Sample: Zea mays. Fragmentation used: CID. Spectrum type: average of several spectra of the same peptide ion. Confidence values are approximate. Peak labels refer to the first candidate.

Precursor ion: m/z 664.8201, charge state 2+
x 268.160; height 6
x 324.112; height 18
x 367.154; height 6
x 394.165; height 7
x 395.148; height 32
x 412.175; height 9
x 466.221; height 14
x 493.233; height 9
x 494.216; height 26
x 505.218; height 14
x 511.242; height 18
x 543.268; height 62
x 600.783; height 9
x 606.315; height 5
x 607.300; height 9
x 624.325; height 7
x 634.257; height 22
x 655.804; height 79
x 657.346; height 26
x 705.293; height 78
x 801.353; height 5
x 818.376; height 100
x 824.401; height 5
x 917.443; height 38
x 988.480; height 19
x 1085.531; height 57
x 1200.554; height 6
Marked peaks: 505.218: y4, 634.257: y5 +E, 705.293: y6 +A, 818.376: y7 +I, 917.443: y8 +V, 988.480: y9 +A, 1085.531: y10 +P, 543.268: y10(2+), 1200.554: y11 +D, 600.783: y11(2+), 412.175: b4, 511.242: b5 +V, 624.325: b6 +I, 824.401: b8 +AE, 801.353: y7-17, 324.112: b3-17, 394.165: b4-18, 395.148: b4-17, 493.233: b5-18, 494.216: b5-17, 606.315: b6-18, 607.300: b6-17, 655.804: p-18(2+), 268.160: internal PAV
Proposed peptide: QDPAVIAENEDK - 99%
Molecular formula: C55H89N15O23
Monoisotopic mass: 1327.6256 Da
Explained intensity: 93%